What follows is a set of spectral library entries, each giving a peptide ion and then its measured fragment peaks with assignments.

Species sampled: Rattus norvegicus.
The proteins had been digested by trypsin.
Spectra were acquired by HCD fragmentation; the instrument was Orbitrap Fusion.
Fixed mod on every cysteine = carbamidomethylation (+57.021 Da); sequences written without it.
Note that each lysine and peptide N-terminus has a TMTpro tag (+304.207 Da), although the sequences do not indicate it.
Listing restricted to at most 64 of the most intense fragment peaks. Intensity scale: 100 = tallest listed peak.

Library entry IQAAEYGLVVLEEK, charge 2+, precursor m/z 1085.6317
120.081 4
136.076 8 immonium Y
173.498 27
173.503 7
175.119 13
230.170 34
232.177 7
233.180 12
271.140 3 internal-QAA
304.231 8
305.214 67 cleaved tag
344.719 4
348.256 3
388.288 16
390.303 51 a1+
400.183 4 internal-QAAE
409.241 4
418.298 100 b1+
431.208 4
451.320 52 y1+
490.280 3
491.274 4
518.361 5 a2+
519.283 8
519.345 4
546.357 46 b2+
562.351 4 y2-H2O+
580.363 36 y2+
589.400 7 a3+
617.394 36 b3+
620.393 11
688.431 30 b4+
691.394 4 y3-H2O+
692.396 5
709.405 24 y3+
759.395 4
790.482 6
817.473 42 b5+
822.489 29 y4+
833.424 4
921.557 23 y5+
952.541 4 a6+
955.025 3
970.997 5
980.536 14 b6+
981.541 16 b6+ isotope
1020.624 11 y6+
1037.558 27 b7+
1122.646 6 a8+
1150.643 23 b8+
1151.645 26 b8+ isotope
1190.731 10 y8+
1196.577 4
1249.709 15 b9+
1250.712 19 b9+ isotope
1283.608 9
1328.626 5
1348.776 7 b10+
1349.781 11
1354.798 10
1380.733 8
1382.674 12
1554.874 3
1625.915 4
Confidence: almost certain, 99%

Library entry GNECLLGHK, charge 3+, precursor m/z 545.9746
120.081 30
167.093 11
173.501 11
175.119 32
195.088 12
198.124 12
207.643 11
221.640 17
226.119 51
230.170 20
233.180 13
274.690 12
294.693 45 y2++
295.175 9
300.683 31
303.164 23
305.215 37 cleaved tag
314.680 20
320.157 11
323.204 18 y3++
329.162 10
337.675 20
337.719 10
362.236 11 b1+
371.720 20
388.288 20
394.225 8
413.238 12
414.279 12
427.236 14
442.273 58
447.187 10
451.320 100 y1+
463.299 13
464.214 8
472.324 13
476.279 27 b2+
491.294 39
548.373 23
562.315 10
577.327 9 a3+
588.379 22 y2+
589.342 15
600.358 27
605.322 51 b3+
620.321 10
628.353 47
645.400 48 y3+
674.343 24
675.400 10
691.358 21
737.358 17 a4+
758.485 11 y4+
765.352 61 b4+
804.443 14
850.441 10 a5+
878.436 30 b5+
930.503 20
931.501 26
934.513 19
935.518 25
936.521 37
991.521 8 b6+
1048.543 10 b7+
Confidence: almost certain, 99%

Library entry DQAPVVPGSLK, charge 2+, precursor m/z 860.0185
136.076 2
169.134 3 internal-PV-CO
173.499 11
175.119 4
197.128 4 internal-PV
230.170 20
232.177 4
233.180 7
242.114 2 internal-PGS
268.165 2 internal-APV
296.197 3 internal-PVV
305.215 15 cleaved tag
322.241 2
323.225 1
348.257 2
355.197 2 internal-PGSL
388.288 3
390.304 5
404.283 3
418.299 14
420.242 36 b1+
434.257 2
437.268 3
451.320 29 y1+
452.283 2
501.303 3
520.305 6 a2+
548.300 32 b2+
554.371 2
564.404 8 y2+
573.338 2
576.347 3
581.362 6
582.365 7
591.342 18 a3+
618.335 1
619.337 58 b3+
644.374 2
645.374 3
648.386 1
649.388 3
650.391 6
651.437 6 y3+
708.458 7 y4+
716.390 9 b4+
787.464 11 a5+
787.501 3 y5-H2O+
804.509 3
805.510 100 y5+
815.458 35 b5+
886.532 8 a6+
904.579 13 y6+
914.527 37 b6+
940.567 2
945.582 2
1083.547 3
1100.700 16 y8+
1171.738 2 y9+
1282.774 1 y10-NH3+
1557.896 2
1558.898 3
1562.911 2
1563.913 3
1564.913 4
Confidence: almost certain, 99%

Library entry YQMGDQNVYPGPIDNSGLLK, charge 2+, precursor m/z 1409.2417
135.490 4
138.055 17
138.545 5
139.146 5
160.761 5
169.483 4
173.500 100
183.150 6
186.076 8
188.163 5
194.194 4
194.704 5
198.635 5
204.087 5
230.170 19
233.180 16
239.072 5
240.478 5
244.130 6
274.187 11
277.712 6
287.039 6
295.201 7
305.214 24 cleaved tag
337.223 8
337.956 8
365.218 9 internal-PGPI
376.323 7
388.288 12
440.283 16 a1+
451.320 71 y1+
468.277 45 b1+
480.246 8 internal-PGPID
564.404 24 y2+
568.341 9 a2+
596.336 48 b2+
677.487 8 y3+
699.378 10 a3+
727.376 24 b3+
734.509 33 y4+
750.188 7
784.397 9 b4+
821.539 8 y5+
870.416 6
899.423 33 b5+
935.585 25 y6+
1016.181 6
1018.087 7
1027.482 19 b6+
1050.609 13 y7+
1102.970 7
1141.525 51 b7+
1212.596 14 a8+
1240.594 46 b8+
1258.349 7
1260.748 10 y9+
1317.773 10 y10+
1319.788 8
1403.658 21 b9+
1414.818 41 y11+
1559.887 7 y12-H2O+
1577.885 8 y12+
1678.162 8
1871.921 7
Confidence: almost certain, 99%

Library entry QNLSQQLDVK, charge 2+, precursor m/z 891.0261
173.499 40
173.503 5
175.119 6
179.170 6
228.134 5 internal-NL
230.170 46
232.177 8
233.180 18
248.194 8
265.118 20
305.215 44 cleaved tag
307.665 6
322.241 6
344.157 5 internal-SQQ
348.256 5
388.289 13
405.278 16 a1+
414.220 9
418.298 5
420.241 14
433.273 55 b1+
448.731 18
450.317 6
451.320 100 y1+
457.736 8
517.274 8
519.321 9 a2+
522.265 8
547.316 65 b2+
548.299 5
548.373 7
550.388 80 y2+
632.405 25 a3+
660.400 50 b3+
665.416 37 y3+
729.420 9 b4-H2O+
747.432 31 b4+
764.458 7
778.500 26 y4+
847.495 8 a5+
857.482 9 b5-H2O+
875.490 32 b5+
882.020 12 precursor-H2O++
882.511 19 precursor-NH3++
888.545 6 y5-H2O+
906.559 16 y5+
975.558 5 a6+
986.522 5 b6-NH3+
1003.549 35 b6+
1017.587 5 y6-NH3+
1034.619 7 y6+
1116.633 14 b7+
1121.648 22 y7+
1214.632 8 b8-NH3+
1231.660 43 b8+
1234.730 7 y8+
1330.729 12 b9+
1348.771 13 y9+
1603.881 5
1607.897 6
1619.907 10
1620.906 18
1623.917 10
1624.918 17
Confidence: almost certain, 99%

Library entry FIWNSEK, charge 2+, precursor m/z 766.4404
120.081 8 immonium F
136.076 6
156.077 4
159.092 4 immonium W
173.497 6
173.501 19
175.119 11
230.170 49
232.177 9
233.180 18
248.194 6
276.216 4
304.230 4
305.214 56 cleaved tag
323.225 8
342.130 6
348.257 9
376.252 5
376.289 4
388.288 15
390.303 4
392.248 4
406.262 4
414.741 5
418.298 5
419.257 13
424.288 35 a1+
433.273 6
451.302 4
451.320 69 y1+
452.283 100 b1+
504.347 4
523.247 9
532.341 11
537.372 11 a2+
565.367 54 b2+
580.362 20 y2+
645.424 9
663.310 4
667.394 26 y3+
679.431 5
707.456 4
718.406 9
723.451 8 a3+
732.457 10
751.446 19 b3+
764.410 4 y4-NH3+
781.437 23 y4+
789.442 9
865.488 18 b4+
887.523 4
952.521 8 b5+
967.516 27 y5+
1080.600 13 y6+
1081.562 9 b6+
1227.670 6
1359.739 5
1370.739 6
1371.740 9
1372.742 11
1373.749 15
1375.754 13
1376.758 20
1377.759 21
Confidence: almost certain, 99%